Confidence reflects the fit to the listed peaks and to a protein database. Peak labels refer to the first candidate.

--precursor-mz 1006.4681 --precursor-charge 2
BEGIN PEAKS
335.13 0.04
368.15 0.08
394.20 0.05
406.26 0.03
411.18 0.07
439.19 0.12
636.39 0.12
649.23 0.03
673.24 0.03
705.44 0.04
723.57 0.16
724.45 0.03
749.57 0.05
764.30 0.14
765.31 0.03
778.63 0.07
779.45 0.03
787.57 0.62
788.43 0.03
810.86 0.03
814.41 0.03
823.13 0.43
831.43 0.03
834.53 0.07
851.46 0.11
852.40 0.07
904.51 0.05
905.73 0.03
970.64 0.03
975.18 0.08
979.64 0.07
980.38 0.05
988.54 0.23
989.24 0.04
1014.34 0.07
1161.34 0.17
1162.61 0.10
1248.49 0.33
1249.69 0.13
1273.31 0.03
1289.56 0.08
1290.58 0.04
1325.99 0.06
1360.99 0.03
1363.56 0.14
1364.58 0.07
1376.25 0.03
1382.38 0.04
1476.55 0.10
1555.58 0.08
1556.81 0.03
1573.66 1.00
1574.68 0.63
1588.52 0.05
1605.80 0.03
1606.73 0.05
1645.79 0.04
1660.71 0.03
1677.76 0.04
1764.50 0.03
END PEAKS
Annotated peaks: [(335.13, "y3"), (406.26, "y4"), (636.39, "y6"), (723.57, "y7"), (1014.34, "y9"), (1248.49, "y11"), (1363.56, "y12"), (1476.55, "y13"), (1573.66, "y14"), (787.57, "y14(2+)"), (823.13, "y15(2+)"), (904.51, "y16(2+)"), (368.15, "b3"), (439.19, "b4"), (649.23, "b6"), (764.30, "b7"), (1289.56, "b11"), (1606.73, "b14"), (1677.76, "b15"), (705.44, "y7-18"), (1555.58, "y14-18"), (980.38, "b9-18"), (1588.52, "b14-18"), (1660.71, "b15-17"), (411.18, "a4"), (851.46, "y8 or b8"), (1161.34, "b10 or y10"), (724.45, "y7+i"), (765.31, "b7+i"), (1249.69, "y11+i"), (1290.58, "b11+i"), (1364.58, "y12+i"), (1574.68, "y14+i")]
Candidate peptides:
#1 FGYAPLDSFYQSTEASTK [confident]
Mass error: +0.3 ppm; Backbone bonds with an ion: 11 of 17; Taxon: Oryza sativa; Order not fixed by the main ion series: F1-G2, S8-F9, Y10-Q11, T13-E14, S16-K18

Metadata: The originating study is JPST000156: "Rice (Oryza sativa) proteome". Taxon: Oryza sativa. Digestion of the proteins employed trypsin. Source instrument: LTQ Orbitrap. MS2 resolution: low (0.5 m/z tolerance).